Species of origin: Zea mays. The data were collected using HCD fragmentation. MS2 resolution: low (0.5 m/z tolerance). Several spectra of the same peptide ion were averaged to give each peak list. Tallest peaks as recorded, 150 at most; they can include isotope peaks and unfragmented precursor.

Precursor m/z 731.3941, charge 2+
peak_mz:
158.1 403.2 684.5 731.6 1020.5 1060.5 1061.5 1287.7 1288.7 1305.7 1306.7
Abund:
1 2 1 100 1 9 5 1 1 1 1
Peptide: RGDLYQLVDVQR
Certainty: probable
Molecular formula: C63H104N20O20
Share of listed intensity explained: 16%
Bond coverage: 4 of 11
Fragment matches:
m/z 1020.5: y8
m/z 1305.7: y11
m/z 1060.5: b9
m/z 1287.7: b11
m/z 158.1: y1-NH3
m/z 1061.5: b9 M+1
m/z 1306.7: y11 M+1